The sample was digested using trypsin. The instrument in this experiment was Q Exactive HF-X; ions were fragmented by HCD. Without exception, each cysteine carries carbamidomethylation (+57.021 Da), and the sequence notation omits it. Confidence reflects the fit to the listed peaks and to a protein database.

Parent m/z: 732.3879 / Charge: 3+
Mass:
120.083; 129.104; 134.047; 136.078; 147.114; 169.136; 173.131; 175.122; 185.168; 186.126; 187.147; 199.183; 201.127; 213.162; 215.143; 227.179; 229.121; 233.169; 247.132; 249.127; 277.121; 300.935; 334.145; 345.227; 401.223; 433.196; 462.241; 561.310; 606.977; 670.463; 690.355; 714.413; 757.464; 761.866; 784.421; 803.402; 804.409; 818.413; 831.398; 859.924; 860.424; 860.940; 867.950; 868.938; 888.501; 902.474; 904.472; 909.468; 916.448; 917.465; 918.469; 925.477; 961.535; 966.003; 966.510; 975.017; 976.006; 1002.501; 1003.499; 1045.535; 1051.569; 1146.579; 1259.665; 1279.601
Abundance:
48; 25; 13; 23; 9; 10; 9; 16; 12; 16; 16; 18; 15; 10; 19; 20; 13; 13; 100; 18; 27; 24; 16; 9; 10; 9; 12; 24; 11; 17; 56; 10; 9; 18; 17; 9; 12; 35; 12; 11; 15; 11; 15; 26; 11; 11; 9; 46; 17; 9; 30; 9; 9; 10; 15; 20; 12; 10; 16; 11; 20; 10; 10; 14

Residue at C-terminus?
That is aspartate (D).

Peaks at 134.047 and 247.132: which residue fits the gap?
The step is 113.085; leucine or isoleucine (L/I) has residue mass 113.084 and matches it.

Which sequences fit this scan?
{"FEGKVEPESFEKDIVTLLD": "99%"}

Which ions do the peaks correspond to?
{"y2": 247.132, "b6": 690.355, "imm F": 120.083, "b16-H2O++": 909.468, "b14++": 818.413, "b16++": 918.469, "b2": 277.121, "b5": 561.310, "b17++": 975.017, "internal LL": 227.179, "internal TL": 215.143, "b13++": 761.866, "a2": 249.127, "internal LL-CO": 199.183, "b8": 916.448, "b3": 334.145, "internal TL-CO": 187.147, "internal GK": 186.126, "b15++": 867.950, "b17-H2O++ iso1": 966.510, "internal VT": 201.127, "b11": 1279.601, "y2-H2O": 229.121, "y1": 134.047, "internal IV-CO": 185.168, "b4": 462.241, "internal IV": 213.162, "b17-H2O++": 966.003, "internal VT-CO": 173.131}